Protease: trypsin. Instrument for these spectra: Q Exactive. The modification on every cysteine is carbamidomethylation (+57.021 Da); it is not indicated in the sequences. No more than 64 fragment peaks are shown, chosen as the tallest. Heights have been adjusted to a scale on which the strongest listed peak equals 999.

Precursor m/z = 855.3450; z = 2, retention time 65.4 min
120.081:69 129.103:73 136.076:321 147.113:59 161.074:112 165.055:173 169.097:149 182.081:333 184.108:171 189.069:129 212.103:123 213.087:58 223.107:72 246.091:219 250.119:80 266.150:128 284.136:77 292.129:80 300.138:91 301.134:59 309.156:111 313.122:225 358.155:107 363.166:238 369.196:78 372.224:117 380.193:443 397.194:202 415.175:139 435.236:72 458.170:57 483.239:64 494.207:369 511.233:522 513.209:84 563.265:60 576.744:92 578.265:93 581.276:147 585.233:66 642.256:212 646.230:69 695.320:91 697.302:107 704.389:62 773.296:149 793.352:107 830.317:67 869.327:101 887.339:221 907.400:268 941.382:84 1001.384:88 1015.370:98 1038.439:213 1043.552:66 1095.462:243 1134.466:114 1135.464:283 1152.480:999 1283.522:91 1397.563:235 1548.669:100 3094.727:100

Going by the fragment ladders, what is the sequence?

The precursor appears at m/z 855.3450 with charge 2+; its neutral mass is 1708.675 Da.

Reading from the C-terminal end, the y series starts at water plus a proton (19.018):
y1 182.081: +163.063 = Y
y2 313.122: +131.041 = M
y ion 1015.370: +702.248 = a gap, not read here
The gap from the last y ion to the whole peptide (MH+) is 694.31, which corresponds to a gap, not read here

b ions, from the N-terminus, starting at a proton (1.007):
b2 212.103: +211.096 = a gap, perhaps N + P
b3 309.156: +97.053 = P
b4 380.193: +71.037 = A
b5 511.233: +131.040 = M
b7 695.320: +184.087 = a gap, perhaps P + S
b9 907.400: +212.080 = a gap, perhaps D + P
b10 1038.439: +131.039 = M
b11 1095.462: +57.023 = G
b12 1152.480: +57.018 = G
b13 1283.522: +131.042 = M
b ion 1397.563: +114.041 = a mass that would fit N, or G + G
Mass difference, last b ion to MH+ minus H2O: 294.11 = a gap, perhaps F + M(+15.99), or M + Y

What the steps support is [211.096]PAM[184.087][212.080]MGGM[114.041]MY; they leave the rest open.

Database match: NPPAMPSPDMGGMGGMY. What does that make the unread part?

211.096: NP, 211.096 by calculation
184.087: PS, 184.085 by calculation
212.080: PD, 212.080 by calculation
114.041: GG, 114.043 by calculation
Total: 1708.672 Da calculated, 1708.675 Da from the precursor.

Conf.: 99%
Fragment matches: Imm-Y 136.076; internal MG-CO 161.074; internal PA 169.097; y1 182.081; a2 184.108; internal MG 189.069; b2 212.103; internal PD 213.087; internal MGG 246.091; internal PPA 266.150; b3-NH3 292.129; internal PAM 300.138; b3 309.156; y2 313.122; b4-NH3 363.166; b4 380.193; internal PPAM 397.194; internal PDMGG 458.170; a5 483.239; b5-NH3 494.207; b5 511.233; internal PPAMPS 581.276; internal PSPDMG 585.233; b7 695.320; b9 907.400; y10 1015.370; b10 1038.439; b11 1095.462; b12-H2O 1134.466; b12-NH3 1135.464; b12 1152.480; b13 1283.522; b15 1397.563